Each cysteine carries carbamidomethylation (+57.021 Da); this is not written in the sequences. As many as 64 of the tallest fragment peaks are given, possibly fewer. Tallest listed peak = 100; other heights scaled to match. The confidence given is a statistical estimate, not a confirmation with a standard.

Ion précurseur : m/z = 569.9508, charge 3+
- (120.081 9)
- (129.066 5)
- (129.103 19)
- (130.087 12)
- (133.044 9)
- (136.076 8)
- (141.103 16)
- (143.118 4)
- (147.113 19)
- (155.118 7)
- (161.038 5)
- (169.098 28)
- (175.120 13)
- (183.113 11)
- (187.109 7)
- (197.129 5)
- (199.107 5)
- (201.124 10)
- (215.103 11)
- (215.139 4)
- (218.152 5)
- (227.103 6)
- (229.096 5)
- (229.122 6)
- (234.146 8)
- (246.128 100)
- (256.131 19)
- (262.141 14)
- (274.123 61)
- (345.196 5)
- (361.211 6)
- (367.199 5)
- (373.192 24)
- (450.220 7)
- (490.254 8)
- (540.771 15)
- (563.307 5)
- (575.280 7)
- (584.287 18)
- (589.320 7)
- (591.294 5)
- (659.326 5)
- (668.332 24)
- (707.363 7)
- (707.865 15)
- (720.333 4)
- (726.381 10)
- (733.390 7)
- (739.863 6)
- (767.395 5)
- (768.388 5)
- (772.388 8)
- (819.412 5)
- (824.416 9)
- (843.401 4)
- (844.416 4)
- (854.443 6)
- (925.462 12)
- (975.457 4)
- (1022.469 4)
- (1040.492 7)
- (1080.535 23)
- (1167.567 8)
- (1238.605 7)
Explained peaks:
- 147.11: y1
- 262.14: y2
- 361.21: y3
- 490.25: y4
- 589.32: y5
- 726.38: y6
- 854.44: y7
- 1080.54: y9
- 540.77: y9^2
- 1167.57: y10
- 584.29: y10^2
- 1238.61: y11
- 668.33: y12^2
- 274.12: b2
- 373.19: b3
- 129.10: y1-18
- 130.09: y1-17
- 575.28: y10-18^2
- 659.33: y12-18^2
- 707.36: b7-18
- 133.04: a1
- 246.13: a2
- 345.20: a3
- 141.10: int PA-28
- 169.10: int PA
- 187.11: int VD-28
- 197.13: int VP
- 199.11: int PE-28
- 215.10: int VD
- 227.10: int PE
- 256.13: int PAS
- 591.29: int PEQHV
- 720.33: int PEQHVE
Sequence: CLVPASPEQHVEVDK
Probability: 99%
PTMs: only the fixed ones; Formula: C73H118N20O25S; Share of listed intensity explained: 71%; Backbone bonds with an ion: 12 of 14; Protein: Rho GTPase-activating protein 4 (ARHGAP4, P98171); Observed mass: 1706.831 Da

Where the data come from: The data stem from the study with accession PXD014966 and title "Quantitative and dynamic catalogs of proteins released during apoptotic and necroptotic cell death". Sample: Homo sapiens. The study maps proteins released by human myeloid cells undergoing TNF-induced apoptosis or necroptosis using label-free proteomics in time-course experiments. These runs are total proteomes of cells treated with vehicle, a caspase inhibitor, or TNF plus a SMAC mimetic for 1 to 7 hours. The sample: time: 7 h; method: label-free. Digestion: trypsin. Fragment ions were generated by HCD.